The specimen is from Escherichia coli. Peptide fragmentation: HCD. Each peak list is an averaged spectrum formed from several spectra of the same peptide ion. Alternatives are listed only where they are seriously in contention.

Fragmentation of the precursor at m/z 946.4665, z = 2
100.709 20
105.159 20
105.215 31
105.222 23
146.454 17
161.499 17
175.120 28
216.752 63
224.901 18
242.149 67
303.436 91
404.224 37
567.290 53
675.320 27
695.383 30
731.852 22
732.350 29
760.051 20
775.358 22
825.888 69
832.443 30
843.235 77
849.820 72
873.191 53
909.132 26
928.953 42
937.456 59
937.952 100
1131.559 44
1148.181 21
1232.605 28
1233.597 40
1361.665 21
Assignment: IQTSTETGNQHKYQTR, probability 0.99
PTMs: none; Chemical formula: C78H126N26O29; Calculated mass: 1890.9184 Da; Protein match: TraT complement resistance protein (traT, P13979); Protein positions: 198-213; Species: Escherichia coli; Order not shown by the fragments: I1-Q2, G8-Q10, Q14-T15
Peaks accounted for: 937.952 -> prec-NH3^2, 825.888 -> y14^2, 242.149 -> b2, 937.456 -> prec-H2O^2, 567.290 -> y4, 1131.559 -> y9, 1233.597 -> y10 13C, 404.224 -> y3, 695.383 -> y5, 832.443 -> y6, 732.350 -> y12^2 13C, 175.120 -> y1, 1232.605 -> y10, 731.852 -> y12^2, 775.358 -> y13^2, 1361.665 -> y11